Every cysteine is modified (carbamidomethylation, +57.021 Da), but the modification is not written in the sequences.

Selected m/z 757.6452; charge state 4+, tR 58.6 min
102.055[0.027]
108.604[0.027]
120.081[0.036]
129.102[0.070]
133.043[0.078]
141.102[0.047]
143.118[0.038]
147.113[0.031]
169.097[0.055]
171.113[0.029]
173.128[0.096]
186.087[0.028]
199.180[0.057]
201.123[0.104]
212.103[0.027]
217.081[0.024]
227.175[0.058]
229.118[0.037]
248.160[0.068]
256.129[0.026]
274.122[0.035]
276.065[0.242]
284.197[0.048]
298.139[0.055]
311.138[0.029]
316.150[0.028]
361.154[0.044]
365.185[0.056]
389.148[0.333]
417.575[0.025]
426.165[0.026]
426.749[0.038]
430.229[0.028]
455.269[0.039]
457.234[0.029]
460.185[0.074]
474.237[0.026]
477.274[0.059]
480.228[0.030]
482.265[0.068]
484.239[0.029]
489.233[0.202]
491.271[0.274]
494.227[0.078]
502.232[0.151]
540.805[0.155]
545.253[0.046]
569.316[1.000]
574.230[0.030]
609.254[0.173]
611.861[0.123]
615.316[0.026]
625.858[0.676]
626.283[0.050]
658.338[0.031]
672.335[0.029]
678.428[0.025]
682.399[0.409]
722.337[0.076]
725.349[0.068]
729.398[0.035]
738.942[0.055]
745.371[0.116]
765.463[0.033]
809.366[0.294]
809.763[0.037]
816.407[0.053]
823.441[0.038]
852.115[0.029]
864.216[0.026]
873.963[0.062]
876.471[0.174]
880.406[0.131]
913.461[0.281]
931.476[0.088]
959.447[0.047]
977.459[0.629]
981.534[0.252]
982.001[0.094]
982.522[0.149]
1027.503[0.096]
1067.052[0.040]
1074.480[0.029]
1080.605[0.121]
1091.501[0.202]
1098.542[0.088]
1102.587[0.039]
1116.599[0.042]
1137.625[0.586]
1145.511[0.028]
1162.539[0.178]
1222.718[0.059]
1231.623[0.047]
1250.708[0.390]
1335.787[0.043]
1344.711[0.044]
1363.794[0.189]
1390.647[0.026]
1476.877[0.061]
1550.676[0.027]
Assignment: VTDYFVVAGLTDTSTLLDQEINRLDTK, probable, 90%
Modified residues: none
Mass error: +2.3 ppm
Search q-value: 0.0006
Protein: DENN domain-containing protein 4C (DENND4C, Q5VZ89)
Neutral mass: 3026.552 Da
Order not shown by the fragments: V1-T2, Y4-F5, V7-A8, G9-L10, S14-T15, Q19-D25
What each peak is: 201.123 b2, 173.128 a2, 982.001 y17++, 931.476 y16++, 129.102 y1-H2O, 248.160 y2, 725.349 b6, 873.963 y15++, 298.139 b3-H2O, 626.283 b5, 1231.623 y10, 1344.711 y11, 1116.599 y9, 1067.052 y19++, 823.441 y14++, 120.081 imm F, 729.398 y12++, 147.113 y1, 316.150 b3, 102.055 imm E

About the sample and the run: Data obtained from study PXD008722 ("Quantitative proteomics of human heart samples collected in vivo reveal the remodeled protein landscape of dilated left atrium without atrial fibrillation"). Taxon: Homo sapiens. The sample: material: right atrium biopsy; clinical group: mitral valve regurgitation; fraction: 4. Proteins were digested with trypsin. Acquisition: HCD on Q Exactive.